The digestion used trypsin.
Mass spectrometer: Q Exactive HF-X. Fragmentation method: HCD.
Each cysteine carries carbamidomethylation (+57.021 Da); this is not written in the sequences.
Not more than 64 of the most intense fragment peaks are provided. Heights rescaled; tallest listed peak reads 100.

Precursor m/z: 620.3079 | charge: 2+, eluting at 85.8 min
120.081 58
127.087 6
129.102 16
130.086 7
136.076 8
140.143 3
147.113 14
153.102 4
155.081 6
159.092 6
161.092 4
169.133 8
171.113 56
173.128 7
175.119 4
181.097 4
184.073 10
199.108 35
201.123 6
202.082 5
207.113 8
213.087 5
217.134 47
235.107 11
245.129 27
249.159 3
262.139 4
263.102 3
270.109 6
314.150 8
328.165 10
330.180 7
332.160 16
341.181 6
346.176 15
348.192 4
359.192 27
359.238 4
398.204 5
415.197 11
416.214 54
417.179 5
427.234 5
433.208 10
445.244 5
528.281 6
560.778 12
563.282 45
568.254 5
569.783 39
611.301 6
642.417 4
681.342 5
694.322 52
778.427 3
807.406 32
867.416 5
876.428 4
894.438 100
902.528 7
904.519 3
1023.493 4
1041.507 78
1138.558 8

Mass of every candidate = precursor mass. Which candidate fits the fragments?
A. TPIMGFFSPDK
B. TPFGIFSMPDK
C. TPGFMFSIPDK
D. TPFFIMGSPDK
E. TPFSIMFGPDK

Select E (TPFSIMFGPDK). Number of matched b and y ions: 7 for A, 9 for B, 7 for C, 9 for D and 14 for E.

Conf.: confident
Peak assignments: 120.081 Imm-F; 127.087 int. GP-CO; 129.102 y1-H2O; 130.086 y1-NH3; 147.113 y1; 155.081 int. GP; 171.113 a2; 173.128 int. SI-CO; 181.097 b2-H2O; 199.108 b2; 201.123 int. SI; 207.113 int. FS-CO; 213.087 int. PD; 217.134 int. PF-CO; 235.107 int. FS; 245.129 int. PF; 262.139 y2; 270.109 int. GPD; 314.150 int. PFS-H2O; 328.165 b3-H2O; 330.180 int. FSI-H2O; 332.160 int. PFS; 341.181 y3-H2O; 346.176 b3; 348.192 int. FSI; 359.192 y3; 398.204 y4-H2O; 415.197 b4-H2O; 416.214 y4; 417.179 int. FGPD; 433.208 b4; 445.244 int. PFSI; 528.281 b5-H2O; 560.778 y10-H2O++; 563.282 y5; 569.783 y10++; 611.301 parent-H2O++; 694.322 y6; 807.406 y7; 876.428 y8-H2O; 894.438 y8; 1023.493 y9-H2O; 1041.507 y9; 1138.558 y10